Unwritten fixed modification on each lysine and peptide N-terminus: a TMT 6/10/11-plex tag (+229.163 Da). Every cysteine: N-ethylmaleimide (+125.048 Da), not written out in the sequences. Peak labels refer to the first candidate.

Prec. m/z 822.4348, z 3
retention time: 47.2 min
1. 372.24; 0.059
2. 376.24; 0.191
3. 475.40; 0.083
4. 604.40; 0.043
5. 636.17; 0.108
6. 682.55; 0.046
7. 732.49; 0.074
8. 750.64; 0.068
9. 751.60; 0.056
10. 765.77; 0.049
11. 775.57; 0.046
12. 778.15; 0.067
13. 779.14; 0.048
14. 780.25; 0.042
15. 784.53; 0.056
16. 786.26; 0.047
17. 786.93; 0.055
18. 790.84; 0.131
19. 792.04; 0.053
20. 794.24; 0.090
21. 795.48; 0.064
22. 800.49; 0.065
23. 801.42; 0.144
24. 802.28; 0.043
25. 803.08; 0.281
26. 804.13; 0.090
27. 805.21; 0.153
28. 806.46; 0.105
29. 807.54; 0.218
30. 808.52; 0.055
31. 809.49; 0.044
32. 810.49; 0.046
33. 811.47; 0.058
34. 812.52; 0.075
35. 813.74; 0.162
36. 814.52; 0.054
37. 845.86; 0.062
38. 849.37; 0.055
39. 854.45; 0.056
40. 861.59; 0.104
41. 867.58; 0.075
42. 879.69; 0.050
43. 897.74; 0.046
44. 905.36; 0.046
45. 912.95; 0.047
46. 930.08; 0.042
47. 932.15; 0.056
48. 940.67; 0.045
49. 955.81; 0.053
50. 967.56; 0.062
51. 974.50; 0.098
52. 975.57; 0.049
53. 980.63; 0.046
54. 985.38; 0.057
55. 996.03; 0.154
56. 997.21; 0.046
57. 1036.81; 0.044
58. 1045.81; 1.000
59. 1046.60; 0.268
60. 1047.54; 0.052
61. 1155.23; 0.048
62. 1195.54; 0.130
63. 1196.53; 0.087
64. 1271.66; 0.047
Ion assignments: 376.24 [y1+ +K]; 475.40 [y2+ +V]; 732.49 [y4+ +EQ]; 861.59 [y5+ +E]; 974.50 [y6+ +L]; 636.17 [y9++ +PAQ]; 372.24 [b2+ +AA]; 967.56 [b8+]; 1195.54 [b9+ +C]; 803.08 [b13++]; 867.58 [b14++ +E]; 932.15 [b15++ +E]; 996.03 [b16++ +Q]; 1045.81 [b17++ +V]; 806.46 [b6-NH3+]; 975.57 [y6+ 13C]; 1196.53 [b9+ 13C]
Best candidate: AAPPQESGCPAQLEEQVK
Confidence: 99%
Lower-ranked matches: nothing close
PTMs: only the fixed ones; Calculated monoisotopic mass: 2464.2674 Da; Precursor error: +6.2 ppm; Bond coverage: 9 of 17; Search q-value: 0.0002; Protein match: Probable ATP-dependent RNA helicase DDX20 (Ddx20, Q9JJY4); Position in protein: 530-547; Species: Mus musculus; Precursor neutral mass: 2464.283 Da; Order not fixed by the main ion series: A1-A2, P3-G8, P10-Q12

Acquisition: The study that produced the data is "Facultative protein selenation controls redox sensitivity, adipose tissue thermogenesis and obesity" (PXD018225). The sample derives from Mus musculus. Peptides were produced with trypsin as the protease. Instrument: LTQ Orbitrap Velos, CID. Fragment tolerance: 0.5 m/z.